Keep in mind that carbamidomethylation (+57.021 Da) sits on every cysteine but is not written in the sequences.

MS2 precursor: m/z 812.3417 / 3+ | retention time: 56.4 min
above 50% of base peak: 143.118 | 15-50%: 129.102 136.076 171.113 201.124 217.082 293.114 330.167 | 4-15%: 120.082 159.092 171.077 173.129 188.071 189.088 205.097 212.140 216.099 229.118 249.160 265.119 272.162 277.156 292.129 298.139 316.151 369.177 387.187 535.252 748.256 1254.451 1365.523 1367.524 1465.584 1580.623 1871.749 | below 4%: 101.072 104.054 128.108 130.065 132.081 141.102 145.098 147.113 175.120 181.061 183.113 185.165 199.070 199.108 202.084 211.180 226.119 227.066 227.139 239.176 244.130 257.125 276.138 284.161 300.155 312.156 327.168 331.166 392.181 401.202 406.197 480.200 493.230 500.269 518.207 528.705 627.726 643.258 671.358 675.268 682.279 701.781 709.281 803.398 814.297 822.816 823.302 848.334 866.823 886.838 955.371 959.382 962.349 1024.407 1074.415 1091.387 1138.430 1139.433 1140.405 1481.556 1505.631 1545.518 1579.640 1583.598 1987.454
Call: AVTDLYEVDMRDDDDM[Oxidation]KDSW, 75%; AVTDLYEVDM[Oxidation]RDDDDMKDSW, 15%
Positional isomers that this scan does not fully resolve.
Source protein: Flagellar filament outer layer protein FlaA (HMPREF9195_00015, A0AA87NS52)
Position in protein: 227-246
Assigned peaks (best match): 143.118: a2; 171.113: b2; 136.076: immonium Y; 217.082: int. TD; 330.167: int. TDL; 293.114: int. YE; 201.124: int. VT; 265.119: int. YE-28; 189.088: int. TD-28; 535.252: y4; 387.187: b4; 205.097: y1; 1871.749: y15-64; 229.118: int. DL; 249.160: int. LY-28; 272.162: b3; 277.156: int. LY; 159.092: immonium W; 292.129: y2; 316.151: int. VTD; 298.139: int. VTD-18; 369.177: b4-18; 173.129: int. VT-28; 392.181: int. DLY; 183.113: int. VT-18; 276.138: int. M[Oxidation]K; 244.130: int. KD; 406.197: int. LYE; 312.156: int. TDL-18; 682.279: y5; 518.207: int. DMRD; 493.230: int. TDLY; 1579.640: y13-64; 199.070: int. TD-18; 104.054: immonium M; 886.838: y14^2+; 500.269: b5

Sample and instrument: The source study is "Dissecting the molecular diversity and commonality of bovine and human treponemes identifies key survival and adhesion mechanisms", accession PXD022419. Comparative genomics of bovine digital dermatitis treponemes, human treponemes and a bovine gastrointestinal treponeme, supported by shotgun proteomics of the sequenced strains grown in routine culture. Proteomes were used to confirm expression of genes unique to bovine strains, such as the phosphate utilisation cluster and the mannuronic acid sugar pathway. The sample: material: cell pellet. The proteins were cleaved with trypsin. The mass spectrometer was Q Exactive.